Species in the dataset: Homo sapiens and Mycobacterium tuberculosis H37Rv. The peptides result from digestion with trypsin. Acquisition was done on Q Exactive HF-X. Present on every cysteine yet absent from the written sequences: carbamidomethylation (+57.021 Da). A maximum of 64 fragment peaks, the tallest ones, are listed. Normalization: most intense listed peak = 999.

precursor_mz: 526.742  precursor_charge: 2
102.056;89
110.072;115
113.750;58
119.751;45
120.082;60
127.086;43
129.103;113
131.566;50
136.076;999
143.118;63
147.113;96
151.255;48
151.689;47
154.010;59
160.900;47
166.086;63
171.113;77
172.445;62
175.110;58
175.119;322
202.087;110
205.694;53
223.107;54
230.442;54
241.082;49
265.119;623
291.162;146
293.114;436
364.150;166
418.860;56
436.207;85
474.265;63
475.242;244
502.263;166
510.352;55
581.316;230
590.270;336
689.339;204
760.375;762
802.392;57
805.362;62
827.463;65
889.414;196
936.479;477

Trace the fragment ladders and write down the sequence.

At charge 2+, a precursor m/z of 526.742 gives a neutral mass of 1051.469 Da.

We read the y series from the C-terminus, starting from water plus a proton (19.018):
y1 175.119: +156.101 = R
y3 475.242: +300.123 = a gap that could be H + Y, or N + W
y4 590.270: +115.028 = D
y5 689.339: +99.069 = V
y6 760.375: +71.036 = A
y7 889.414: +129.039 = E
Going from the last y ion to the whole peptide (MH+): 163.06 = Y

From a start of one proton (1.007), the b ions read from the N-terminal end:
b2 293.114: +292.107 = a gap that could be E + Y
b3 364.150: +71.036 = A

What the steps support is YEAVD(300.123 Da)R; they leave the rest open.

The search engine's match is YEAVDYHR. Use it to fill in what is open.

300.123: YH, 300.122 by calculation
Its calculated mass is 1051.472 Da, and the precursor gives 1051.469.

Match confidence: 0.99
Assigned peaks: 102.06 = immonium E; 110.07 = immonium H; 136.08 = immonium Y; 143.12 = AV-CO internal; 171.11 = AV internal; 175.12 = y1; 265.12 = a2; 293.11 = b2; 364.15 = b3; 436.21 = y7-H2O++; 475.24 = y3; 590.27 = y4; 689.34 = y5; 760.38 = y6; 889.41 = y7